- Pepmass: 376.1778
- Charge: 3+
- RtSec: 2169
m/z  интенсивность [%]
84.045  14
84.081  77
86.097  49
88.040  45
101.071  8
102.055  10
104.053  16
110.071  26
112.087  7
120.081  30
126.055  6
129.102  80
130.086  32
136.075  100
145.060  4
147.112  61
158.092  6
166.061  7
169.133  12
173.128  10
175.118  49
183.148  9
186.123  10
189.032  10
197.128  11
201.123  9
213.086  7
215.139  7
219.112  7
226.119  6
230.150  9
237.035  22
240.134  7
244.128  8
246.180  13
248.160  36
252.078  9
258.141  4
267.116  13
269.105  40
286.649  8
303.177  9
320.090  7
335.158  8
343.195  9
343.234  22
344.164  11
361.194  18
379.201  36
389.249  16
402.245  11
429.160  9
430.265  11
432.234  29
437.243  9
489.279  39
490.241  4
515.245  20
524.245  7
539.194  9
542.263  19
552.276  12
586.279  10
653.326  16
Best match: MHPDTDSPVK (prob. 0.99)
Mods: none
Elemental formula: C47H75N13O17S
Calculated mass: 1125.5125 Da
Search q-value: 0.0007
Precursor neutral mass: 1125.512 Da
Order not shown by the fragments: M1-H2, P3-D6
Peaks accounted for: y1 at 147.112; y2 at 246.180; y3 at 343.234; y4 at 430.265; b2 at 269.105; y1-18 at 129.102; y1-17 at 130.086; imm. K-17 at 84.081; imm. D at 88.040; imm. M at 104.053; imm. H at 110.071

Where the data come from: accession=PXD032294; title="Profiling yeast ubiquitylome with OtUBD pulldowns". The material is from Saccharomyces cerevisiae. The study tests an affinity resin built from a high-affinity ubiquitin-binding domain (OtUBD) for enriching ubiquitylated proteins from budding yeast lysates. One experiment compares OtUBD resin with a control resin under native and denaturing lysis. A second compares OtUBD-enriched ubiquitylomes of wild-type yeast with E3 ligase deletion strains (bre1Δ, pib1Δ) by label-free quantitation. Experimental condition: material: whole cell lysate, affinity pulldown eluate; medium: YPD; time: mid-exponential phase. Proteolytic enzyme: trypsin. The instrument used was Q Exactive.